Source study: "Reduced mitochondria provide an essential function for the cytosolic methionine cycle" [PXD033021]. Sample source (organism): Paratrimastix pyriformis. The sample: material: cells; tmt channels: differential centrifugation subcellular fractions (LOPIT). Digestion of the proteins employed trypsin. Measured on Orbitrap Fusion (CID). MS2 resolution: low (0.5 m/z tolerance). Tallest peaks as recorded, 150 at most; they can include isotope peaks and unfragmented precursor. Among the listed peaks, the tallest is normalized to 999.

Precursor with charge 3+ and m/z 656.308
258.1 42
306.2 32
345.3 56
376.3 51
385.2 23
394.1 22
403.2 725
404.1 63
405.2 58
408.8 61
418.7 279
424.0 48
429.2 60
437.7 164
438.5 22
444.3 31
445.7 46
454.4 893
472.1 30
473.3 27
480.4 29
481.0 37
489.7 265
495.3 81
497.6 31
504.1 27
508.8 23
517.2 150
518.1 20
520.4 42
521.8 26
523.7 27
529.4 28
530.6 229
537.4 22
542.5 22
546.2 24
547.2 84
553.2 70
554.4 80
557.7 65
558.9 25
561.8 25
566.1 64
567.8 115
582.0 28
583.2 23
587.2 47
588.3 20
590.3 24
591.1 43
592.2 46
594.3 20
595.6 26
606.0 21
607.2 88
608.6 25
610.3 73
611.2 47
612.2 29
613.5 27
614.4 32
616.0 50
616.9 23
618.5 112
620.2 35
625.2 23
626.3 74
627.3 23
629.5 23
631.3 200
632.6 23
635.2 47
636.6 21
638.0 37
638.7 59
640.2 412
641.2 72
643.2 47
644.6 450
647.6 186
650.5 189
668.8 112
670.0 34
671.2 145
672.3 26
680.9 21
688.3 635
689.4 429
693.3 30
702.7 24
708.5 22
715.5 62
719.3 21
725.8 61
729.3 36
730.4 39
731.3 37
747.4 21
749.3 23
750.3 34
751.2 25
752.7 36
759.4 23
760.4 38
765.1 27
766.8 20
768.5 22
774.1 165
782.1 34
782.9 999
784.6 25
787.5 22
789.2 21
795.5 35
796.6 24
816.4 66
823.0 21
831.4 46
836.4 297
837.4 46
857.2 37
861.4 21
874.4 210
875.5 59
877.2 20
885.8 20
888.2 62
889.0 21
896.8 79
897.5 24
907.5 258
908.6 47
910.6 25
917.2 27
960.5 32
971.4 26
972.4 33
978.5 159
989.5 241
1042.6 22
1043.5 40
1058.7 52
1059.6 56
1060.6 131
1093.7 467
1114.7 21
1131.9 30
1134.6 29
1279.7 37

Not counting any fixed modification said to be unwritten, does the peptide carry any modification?
Yes. On the peptide: a TMT 6/10/11-plex tag on the N-terminus and carbamidomethylation on C2.

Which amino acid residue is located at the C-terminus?
Arginine, i.e. R.

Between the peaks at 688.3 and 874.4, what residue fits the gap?
The separation is 186.1, consistent with tryptophan (W) at residue mass 186.1.

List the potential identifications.
* [TMT6plex]-DC[Carbamidomethyl]LAFAADWGNNPMR 99%

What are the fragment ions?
[(306.2, "y2"), (403.2, "y3"), (517.2, "y4"), (631.3, "y5"), (688.3, "y6"), (874.4, "y7"), (437.7, "y7++"), (989.5, "y8"), (495.3, "y8++"), (1060.6, "y9"), (530.6, "y9++"), (618.5, "b3"), (836.4, "b5"), (907.5, "b6"), (454.4, "b6++"), (978.5, "b7"), (489.7, "b7++"), (1093.7, "b8"), (547.2, "b8++"), (1279.7, "b9"), (668.8, "b10++"), (782.9, "b12++"), (774.1, "b12-H2O++"), (640.2, "y11++ or b9++"), (650.5, "parent-H2O+++"), (404.1, "y3 isotope"), (518.1, "y4 isotope"), (837.4, "b5 isotope"), (875.5, "y7 isotope"), (908.6, "b6 isotope")]

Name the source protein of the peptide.
Pre-mRNA-processing factor 39 (PAPYR_997, A0ABQ8UTA6), residues 454 to 468.

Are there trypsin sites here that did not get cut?
There are none.

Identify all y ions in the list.
y2, y3, y4, y5, y6, y7, y8 and y9.

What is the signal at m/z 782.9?
m/z 782.9 is due to b12++, that is, the first 12 residues (DCLAFAADWGNN), charge 2+.